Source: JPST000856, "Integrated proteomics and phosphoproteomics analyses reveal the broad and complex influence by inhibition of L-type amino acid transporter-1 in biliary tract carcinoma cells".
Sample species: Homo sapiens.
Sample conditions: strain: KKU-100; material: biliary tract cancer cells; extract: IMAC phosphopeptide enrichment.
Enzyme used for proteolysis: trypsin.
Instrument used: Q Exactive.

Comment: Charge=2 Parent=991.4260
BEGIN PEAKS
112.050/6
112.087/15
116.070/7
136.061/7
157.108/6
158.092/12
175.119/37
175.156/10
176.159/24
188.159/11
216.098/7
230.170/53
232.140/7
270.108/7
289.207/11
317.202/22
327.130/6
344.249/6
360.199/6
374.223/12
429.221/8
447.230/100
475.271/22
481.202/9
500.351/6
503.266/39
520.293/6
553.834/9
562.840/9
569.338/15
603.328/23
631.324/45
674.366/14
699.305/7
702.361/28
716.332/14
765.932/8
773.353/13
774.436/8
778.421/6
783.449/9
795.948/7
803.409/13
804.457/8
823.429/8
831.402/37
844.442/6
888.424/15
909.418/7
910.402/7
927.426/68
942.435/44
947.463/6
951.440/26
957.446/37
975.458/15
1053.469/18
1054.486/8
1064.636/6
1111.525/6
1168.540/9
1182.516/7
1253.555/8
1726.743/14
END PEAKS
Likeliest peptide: (tmt)-SGEQAEGS(ph)PGGPGDSQGR
Posterior probability: 99%
Could also be: none found
Elemental formula: C72[13C]4H122N24[15N]O35P
Calculated monoisotopic mass: 1980.8377 Da
Precursor error: -0.1 ppm
Share of listed intensity explained: 76%
Bonds covered: 14 of 17
Assignments: [(175.119, "y1"), (232.140, "y2"), (360.199, "y3"), (447.230, "y4"), (716.332, "y7"), (773.353, "y8"), (927.426, "y10"), (317.202, "b1"), (374.223, "b2"), (503.266, "b3"), (631.324, "b4"), (702.361, "b5"), (831.402, "b6"), (888.424, "b7"), (157.108, "y1-H2O"), (158.092, "y1-NH3"), (429.221, "y4-H2O"), (699.305, "y7-NH3"), (909.418, "y10-H2O"), (910.402, "y10-NH3"), (1053.469, "y12-H3PO4"), (1182.516, "y13-H3PO4"), (1253.555, "y14-H3PO4"), (957.446, "b8-H3PO4"), (1111.525, "b10-H3PO4"), (1168.540, "b11-H3PO4"), (289.207, "a1"), (475.271, "a3"), (603.328, "a4"), (674.366, "a5"), (803.409, "a6"), (942.435, "p-H3PO4²⁺"), (216.098, "internal SQ"), (270.108, "internal PGD"), (327.130, "internal GPGD"), (481.202, "internal PGGPGD"), (112.087, "imm(R-NH3)"), (230.170, "whole tag")]